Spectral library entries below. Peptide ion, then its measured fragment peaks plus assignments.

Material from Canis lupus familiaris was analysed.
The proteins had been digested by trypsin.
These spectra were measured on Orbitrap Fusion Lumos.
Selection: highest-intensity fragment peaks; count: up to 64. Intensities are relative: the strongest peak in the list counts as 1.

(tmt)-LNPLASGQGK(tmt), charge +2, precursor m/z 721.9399
100.72   0.044
101.97   0.043
105.58   0.046
116.24   0.044
139.62   0.054
147.95   0.091
147.96   0.125
147.97   0.280
147.98   0.153
147.99   0.114
148.00   0.069
163.52   0.063
165.50   0.059
173.15   0.087
176.16   0.116
178.94   0.061
185.07   0.074
186.81   0.074
188.16   0.075
192.92   0.079
207.42   0.071
230.17   1.000 = whole tag
230.21   0.069
248.18   0.101
266.22   0.068
285.92   0.079
315.26   0.167 = a1
343.25   0.292 = b1
376.28   0.407 = y1
433.30   0.122 = y2
457.30   0.416 = b2
554.35   0.109 = b3
561.36   0.078 = y3
618.38   0.123 = y4
667.44   0.108 = b4
705.41   0.369 = y5
713.42   0.114 = prec-NH3^2
738.47   0.144 = b5
739.85   0.093
776.45   0.238 = y6
936.46   0.084
986.58   0.330 = y8
1019.47   0.097
1020.25   0.086
1100.63   0.169 = y9
1111.59   0.092
1284.75   0.165
1285.75   0.402
1288.75   0.082
Reliability: 0.99

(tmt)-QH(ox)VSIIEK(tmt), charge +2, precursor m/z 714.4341
110.07   0.046 = imm. H
147.95   0.039
147.96   0.045
147.96   0.077
147.97   0.145
147.98   0.065
147.99   0.045
158.09   0.040
171.08   0.070
173.15   0.054
175.12   0.155
176.16   0.084
188.16   0.091
230.16   0.064
230.17   1.000 = whole tag
248.18   0.078
298.20   0.042
301.24   0.133
310.10   0.037
318.34   0.038
329.24   0.134
358.23   0.076 = b1
375.26   0.045
376.28   0.285 = y1
390.21   0.083
415.25   0.059
419.67   0.041
470.32   0.040
474.25   0.090
505.32   0.170 = y2
511.29   0.084 = b2
512.95   0.046
516.61   0.043
526.00   0.051
582.36   0.156 = a3
610.36   0.080 = b3
618.40   0.133 = y3
641.34   0.144
648.38   0.063
686.40   0.043
693.40   0.048
696.41   0.043
697.39   0.103 = b4
705.39   0.264
708.41   0.055
782.48   0.178 = a5
810.47   0.252 = b5
818.53   0.082 = y5
895.56   0.054 = a6
917.58   0.043 = y6
923.56   0.177 = b6
958.51   0.060
972.60   0.041
994.02   0.039
1052.60   0.157 = b7
1070.62   0.098
1081.54   0.041
1098.51   0.112
1108.56   0.046
1198.70   0.074
1269.74   0.396
1270.60   0.046
1272.75   0.187
1283.31   0.042
Reliability: 0.90

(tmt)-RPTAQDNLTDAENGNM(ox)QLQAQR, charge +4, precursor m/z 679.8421
117.69   0.042
118.82   0.050
121.41   0.039
136.08   0.068
157.45   0.052
167.17   0.059
175.12   0.167 = y1
230.17   0.061 = whole tag
246.21   0.061
260.35   0.058
280.13   0.074
335.93   0.057
335.96   0.067
358.77   0.063
365.22   0.129
374.22   0.201 = y3
392.24   0.074 = b5^2
407.62   0.061
450.88   0.063
501.32   0.107
502.27   0.375 = y4
511.97   0.063
512.02   0.068
549.32   0.084
573.32   0.058
585.02   0.064
604.83   0.098 = b9-H2O^2
625.34   0.071
631.98   0.118
637.65   0.066
670.85   0.074
673.71   0.120
726.39   0.366 = y6-NH3
779.90   0.071
809.43   0.085
856.92   0.071 = b14^2
898.49   0.283 = b6
980.49   0.068
1012.54   0.499 = b7
1125.62   0.196 = b8
1226.67   0.086 = b9
1323.68   0.112 = b10-H2O
1333.05   0.075
1341.69   1.000 = b10
1412.73   0.191 = b11
1541.78   0.292 = b12
1826.51   0.073
1916.52   0.084
1926.96   0.065
Reliability: 0.90